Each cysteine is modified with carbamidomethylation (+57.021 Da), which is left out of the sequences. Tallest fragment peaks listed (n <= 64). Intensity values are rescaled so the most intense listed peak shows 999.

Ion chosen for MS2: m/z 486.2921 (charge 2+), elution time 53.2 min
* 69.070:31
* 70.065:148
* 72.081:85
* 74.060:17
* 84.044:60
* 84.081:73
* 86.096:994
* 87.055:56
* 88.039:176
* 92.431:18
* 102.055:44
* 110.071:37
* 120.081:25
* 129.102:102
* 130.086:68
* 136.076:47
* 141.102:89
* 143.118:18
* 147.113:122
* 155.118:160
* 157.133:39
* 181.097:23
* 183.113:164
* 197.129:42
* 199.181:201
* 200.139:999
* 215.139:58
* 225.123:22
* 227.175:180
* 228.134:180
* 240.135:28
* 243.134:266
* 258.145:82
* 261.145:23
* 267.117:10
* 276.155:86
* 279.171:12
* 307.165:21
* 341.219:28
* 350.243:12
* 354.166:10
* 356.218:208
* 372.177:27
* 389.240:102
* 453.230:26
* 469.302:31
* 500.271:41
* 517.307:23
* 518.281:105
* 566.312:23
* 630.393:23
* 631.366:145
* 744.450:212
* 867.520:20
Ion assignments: y1 at 147.113, y2 at 276.155, y3 at 389.240, y4 at 518.281, y5 at 631.366, y6 at 744.450, b2 at 228.134, b3 at 341.219, y1-H2O at 129.102, y1-NH3 at 130.086, y2-H2O at 258.145, y4-H2O at 500.271, a1 at 87.055, a2 at 200.139, int(IL-CO) at 199.181, int(IE-CO) at 215.139, int(IE-H2O) at 225.123, int(IL) at 227.175, int(IE) at 243.134, int(EIE-H2O) at 354.166, int(LIE) at 356.218, int(EIE) at 372.177, int(ILIE) at 469.302, imm(E-H2O) at 84.044, imm(K-NH3) at 84.081, imm(L/I) at 86.096, imm(E) at 102.055
Putative peptide: NILIEIEK, probability 85%; else NILLELEK, probability 15%
The I/L forms fit the peaks equally well.
Molecular formula: C44H78N10O14 | Precursor error: -0.3 ppm | Explained intensity: 77% | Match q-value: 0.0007

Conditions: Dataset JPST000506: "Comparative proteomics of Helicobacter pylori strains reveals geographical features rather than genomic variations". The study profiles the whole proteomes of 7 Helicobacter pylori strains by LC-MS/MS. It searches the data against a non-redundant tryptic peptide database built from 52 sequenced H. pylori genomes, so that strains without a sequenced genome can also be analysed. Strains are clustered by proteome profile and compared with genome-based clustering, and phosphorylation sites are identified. Conditions of this sample: organism: Helicobacter pylori. Cleavage enzyme: trypsin.